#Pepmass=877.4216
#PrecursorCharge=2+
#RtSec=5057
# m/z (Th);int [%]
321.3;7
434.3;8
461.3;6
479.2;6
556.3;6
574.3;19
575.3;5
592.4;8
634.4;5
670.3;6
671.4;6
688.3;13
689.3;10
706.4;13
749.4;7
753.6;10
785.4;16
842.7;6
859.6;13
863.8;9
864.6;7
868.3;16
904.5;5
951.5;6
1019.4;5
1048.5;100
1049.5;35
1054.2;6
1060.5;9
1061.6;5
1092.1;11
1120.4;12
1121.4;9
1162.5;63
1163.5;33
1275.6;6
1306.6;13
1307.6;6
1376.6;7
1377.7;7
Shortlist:
#1 TFETINPSDESVIC[Propionamide]K (moderate)
Measured neutral mass: 1752.829 Da
Identified fragments: 321.3 is y2, 434.3 is y3, 749.4 is y6, 864.6 is y7, 951.5 is y8, 1048.5 is y9, 1162.5 is y10, 1275.6 is y11, 1376.6 is y12, 753.6 is y13^2, 479.2 is b4, 592.4 is b5, 706.4 is b6, 461.3 is b4-H2O, 574.3 is b5-H2O, 688.3 is b6-H2O, 785.4 is b7-H2O, 868.3 is parent-H2O^2, 575.3 is b5-H2O 13C, 1049.5 is y9 13C, 1163.5 is y10 13C, 1377.7 is y12 13C

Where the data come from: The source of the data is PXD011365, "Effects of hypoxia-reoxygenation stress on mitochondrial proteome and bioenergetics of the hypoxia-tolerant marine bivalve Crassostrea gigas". Sample species: Magallana gigas. Experimental condition: material: gill mitochondria; extract: phosphoprotein-enriched mitochondrial proteins. Proteins were cut into peptides with trypsin. Fragmentation by CID. Fragments were measured at unit resolution, so match them within 0.5 m/z.